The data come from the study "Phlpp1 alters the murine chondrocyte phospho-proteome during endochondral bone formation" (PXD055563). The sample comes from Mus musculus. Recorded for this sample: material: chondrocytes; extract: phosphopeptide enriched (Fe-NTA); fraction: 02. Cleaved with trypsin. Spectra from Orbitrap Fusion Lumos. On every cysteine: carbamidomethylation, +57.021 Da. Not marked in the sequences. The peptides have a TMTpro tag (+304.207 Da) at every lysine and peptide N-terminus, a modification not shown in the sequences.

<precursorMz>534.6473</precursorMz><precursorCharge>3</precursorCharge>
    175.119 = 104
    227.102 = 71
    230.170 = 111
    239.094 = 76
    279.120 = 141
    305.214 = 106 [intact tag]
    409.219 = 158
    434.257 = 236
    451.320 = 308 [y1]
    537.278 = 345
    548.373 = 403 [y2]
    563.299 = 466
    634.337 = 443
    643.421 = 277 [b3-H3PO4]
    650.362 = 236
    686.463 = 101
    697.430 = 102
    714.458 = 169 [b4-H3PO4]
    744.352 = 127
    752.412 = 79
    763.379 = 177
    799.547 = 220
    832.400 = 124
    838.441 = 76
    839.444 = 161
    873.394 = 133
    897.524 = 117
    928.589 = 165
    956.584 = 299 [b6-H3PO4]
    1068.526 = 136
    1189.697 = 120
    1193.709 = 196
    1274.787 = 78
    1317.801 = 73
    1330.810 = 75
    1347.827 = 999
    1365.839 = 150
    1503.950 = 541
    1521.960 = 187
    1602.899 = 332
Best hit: RIS[+79.9663]AIEPK
Assignment confidence: 99%
Modifications: phosphorylation on S3
Molecular formula: C56[13C]14H123N14[15N]4O21P
Theoretical neutral mass: 1600.9199 Da
Error: +0.1 ppm
Explained intensity: 19%
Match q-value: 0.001
Protein's organism: Mus musculus
Measured neutral mass: 1600.920 Da
Order taken from the database: R1-E6
Likely co-fragmented peptide: EEAESTLQSFR (3+, m/z 534.28): 175.119 y1, 409.219 y3, 537.278 y4, 563.299 b2, 634.337 b3, 650.362 y5, 763.379 b4, 838.441 y7